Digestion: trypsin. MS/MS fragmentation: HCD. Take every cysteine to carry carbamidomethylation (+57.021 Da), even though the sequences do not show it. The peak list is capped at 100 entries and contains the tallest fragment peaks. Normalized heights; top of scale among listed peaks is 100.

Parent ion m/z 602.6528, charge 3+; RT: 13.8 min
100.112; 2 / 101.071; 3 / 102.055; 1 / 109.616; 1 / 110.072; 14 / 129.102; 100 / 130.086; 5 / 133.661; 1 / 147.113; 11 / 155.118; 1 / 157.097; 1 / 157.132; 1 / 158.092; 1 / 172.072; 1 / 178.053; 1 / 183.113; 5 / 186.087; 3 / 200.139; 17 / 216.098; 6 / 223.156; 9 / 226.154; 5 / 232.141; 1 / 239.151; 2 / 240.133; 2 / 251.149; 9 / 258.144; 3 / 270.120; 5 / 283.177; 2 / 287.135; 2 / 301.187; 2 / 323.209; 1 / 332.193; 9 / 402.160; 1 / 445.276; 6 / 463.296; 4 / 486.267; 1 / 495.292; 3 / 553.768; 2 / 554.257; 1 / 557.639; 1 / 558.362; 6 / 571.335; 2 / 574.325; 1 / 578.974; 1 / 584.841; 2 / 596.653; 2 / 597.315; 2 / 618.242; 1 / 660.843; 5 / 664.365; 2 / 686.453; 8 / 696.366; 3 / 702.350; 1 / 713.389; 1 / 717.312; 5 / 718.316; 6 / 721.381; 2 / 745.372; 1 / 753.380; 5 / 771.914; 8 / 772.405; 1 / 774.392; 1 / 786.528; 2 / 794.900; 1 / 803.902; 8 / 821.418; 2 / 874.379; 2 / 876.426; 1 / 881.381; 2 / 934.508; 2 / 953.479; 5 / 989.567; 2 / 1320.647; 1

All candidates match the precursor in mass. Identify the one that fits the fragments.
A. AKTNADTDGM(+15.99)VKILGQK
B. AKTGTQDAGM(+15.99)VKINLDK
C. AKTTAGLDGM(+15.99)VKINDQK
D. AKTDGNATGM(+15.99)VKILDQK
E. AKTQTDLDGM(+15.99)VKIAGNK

Answer: A, AKTNADTDGM(+15.99)VKILGQK.

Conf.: 0.99
Assignments: imm Q (101.071), y1-H2O (129.102), y1-NH3 (130.086), y1 (147.113), b2-NH3 (183.113), b2 (200.139), y2-NH3 (258.144), b3-H2O (283.177), int. TNA (287.135), b3 (301.187), y3 (332.193), int. TNAD (402.160), y4 (445.276), y9-CH4SO++ (463.296), b5 (486.267), y9++ (495.292), y5 (558.362), y16+++ (578.974), parent-H2O+++ (596.653), y12++ (660.843), y13-CH4SO++ (664.365), y6 (686.453), y13++ (696.366), b7 (702.350), y14-CH4SO++ (721.381), y14++ (753.380), y15-CH4SO++ (771.914), y15-H2O++ (794.900), y15++ (803.902), b16-H2O++ (821.418), b9 (874.379), y9 (989.567)